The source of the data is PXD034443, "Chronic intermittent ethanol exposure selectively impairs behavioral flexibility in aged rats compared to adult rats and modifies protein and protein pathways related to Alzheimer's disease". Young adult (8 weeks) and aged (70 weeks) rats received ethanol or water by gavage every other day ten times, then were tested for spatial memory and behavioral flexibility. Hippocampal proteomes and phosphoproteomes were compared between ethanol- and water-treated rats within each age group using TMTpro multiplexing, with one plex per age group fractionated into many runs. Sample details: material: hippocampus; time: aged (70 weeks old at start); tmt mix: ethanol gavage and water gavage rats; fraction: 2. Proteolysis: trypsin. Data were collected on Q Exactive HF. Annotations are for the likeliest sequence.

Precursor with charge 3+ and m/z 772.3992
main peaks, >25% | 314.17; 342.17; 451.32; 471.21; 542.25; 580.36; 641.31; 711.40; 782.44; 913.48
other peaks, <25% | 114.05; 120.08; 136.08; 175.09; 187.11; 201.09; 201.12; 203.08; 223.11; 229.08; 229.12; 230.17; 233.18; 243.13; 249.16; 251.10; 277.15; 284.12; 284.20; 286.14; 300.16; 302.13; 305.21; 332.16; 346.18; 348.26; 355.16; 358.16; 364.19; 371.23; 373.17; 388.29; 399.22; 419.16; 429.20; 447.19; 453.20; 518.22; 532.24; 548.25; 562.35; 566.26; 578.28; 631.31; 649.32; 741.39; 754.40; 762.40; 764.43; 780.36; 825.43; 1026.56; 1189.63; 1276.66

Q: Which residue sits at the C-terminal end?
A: That is lysine (K).

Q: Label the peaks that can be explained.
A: 451.32 [y1 +K[TMTpro]] | 580.36 [y2 +E] | 711.40 [y3 +M] | 782.44 [y4 +A] | 913.48 [y5 +M] | 1026.56 [y6 +L] | 1189.63 [y7 +Y] | 1276.66 [y8 +S] | 114.05 [b1 +[Acetyl]-A] | 229.08 [b2 +D] | 342.17 [b3 +L] | 471.21 [b4 +E] | 542.25 [b5 +A] | 641.31 [b6 +V] | 754.40 [b7 +L] | 825.43 [b8 +A] | 562.35 [y2-H2O] | 764.43 [y4-H2O] | 453.20 [b4-H2O] | 201.09 [a2] | 314.17 [a3] | 175.09 [int. MA-CO] | 187.11 [int. VS] | 201.12 [int. DL-CO] | 203.08 [int. MA] | 223.11 [int. SY-CO] | 229.12 [int. DL] | 243.13 [int. LE] | 249.16 [int. YL-CO] | 251.10 [int. SY] | 277.15 [int. YL] | 284.12 [int. DVS-H2O] | 284.20 [int. AVL] | 286.14 [int. ADV] | 300.16 [int. EAV] | 302.13 [int. DVS] | 346.18 [int. SYL-H2O] | 358.16 [int. DLE] | 364.19 [int. SYL] | 373.17 [int. ADVS] | 399.22 [int. VLAD] | 429.20 [int. DLEA] | 136.08 [Imm-Y] | 305.21 [intact tag]

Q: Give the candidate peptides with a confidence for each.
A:
#1 [Acetyl]-ADLEAVLADVSYLMAMEK[TMTpro] (0.99)

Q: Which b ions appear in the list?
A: b1, b2, b3, b4, b5, b6, b7 and b8.

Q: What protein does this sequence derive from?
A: Beta-adrenergic receptor kinase 1 (Grk2, P26817), residues 2 to 19 (other genes whose proteins hold it: 1).